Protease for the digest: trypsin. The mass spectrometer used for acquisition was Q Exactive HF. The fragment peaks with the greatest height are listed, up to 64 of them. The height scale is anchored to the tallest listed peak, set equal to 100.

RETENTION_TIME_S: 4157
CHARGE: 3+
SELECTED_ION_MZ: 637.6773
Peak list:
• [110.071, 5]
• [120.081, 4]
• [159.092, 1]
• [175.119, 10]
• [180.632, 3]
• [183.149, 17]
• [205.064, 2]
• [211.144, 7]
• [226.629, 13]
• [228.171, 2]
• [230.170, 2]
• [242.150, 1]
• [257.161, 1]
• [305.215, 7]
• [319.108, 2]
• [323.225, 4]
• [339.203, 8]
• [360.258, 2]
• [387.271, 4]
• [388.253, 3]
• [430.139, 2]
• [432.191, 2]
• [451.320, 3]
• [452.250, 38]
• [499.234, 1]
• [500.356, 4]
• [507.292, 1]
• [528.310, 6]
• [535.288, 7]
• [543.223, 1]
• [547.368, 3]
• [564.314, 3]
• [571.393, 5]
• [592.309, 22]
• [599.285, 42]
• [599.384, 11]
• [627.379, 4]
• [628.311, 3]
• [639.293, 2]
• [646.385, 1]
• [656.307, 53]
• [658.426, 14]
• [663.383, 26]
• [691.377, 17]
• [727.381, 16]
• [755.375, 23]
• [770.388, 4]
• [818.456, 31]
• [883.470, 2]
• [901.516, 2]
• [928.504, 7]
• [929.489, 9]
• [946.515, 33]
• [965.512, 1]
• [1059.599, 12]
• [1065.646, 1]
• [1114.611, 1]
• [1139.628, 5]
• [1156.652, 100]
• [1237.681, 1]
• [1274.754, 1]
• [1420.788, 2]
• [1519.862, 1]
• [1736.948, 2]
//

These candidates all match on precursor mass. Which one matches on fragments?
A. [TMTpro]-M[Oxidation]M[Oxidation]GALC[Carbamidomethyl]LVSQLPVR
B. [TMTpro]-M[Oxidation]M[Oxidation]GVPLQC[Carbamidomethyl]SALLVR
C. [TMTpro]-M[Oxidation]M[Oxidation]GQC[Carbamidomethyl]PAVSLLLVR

B
b and y ions matched in the spectrum: 4 for A, 14 for B and 6 for C.

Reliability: 0.99
Marked peaks: y(1) at 175.12, y(3) at 387.27, y(4) at 500.36, y(5) at 571.39, y(6) at 658.43, y(7) at 818.46, y(8) at 946.52, y(9) at 1059.60, y(10) at 1156.65, b(1) at 452.25, b(2) at 599.29, b(3) at 656.31, b(4) at 755.38, b(6) at 965.51, y(2)-NH3 at 257.16, y(8)-H2O at 928.50, y(8)-NH3 at 929.49, y(10)-NH3 at 1139.63, b(2)-CH4SO at 535.29, b(3)-CH4SO at 592.31, b(4)-CH4SO at 691.38, b(6)-CH4SO at 901.52, a(3) at 628.31, a(4) at 727.38, int(PL-CO) at 183.15, int(M[Oxidation]G) at 205.06, int(PL) at 211.14, int(LQ) at 242.15, int(C[Carbamidomethyl]SA) at 319.11, int(PLQ) at 339.20, int(C[Carbamidomethyl]SAL) at 432.19, int(PLQC[Carbamidomethyl]) at 499.23, tag ion at 305.22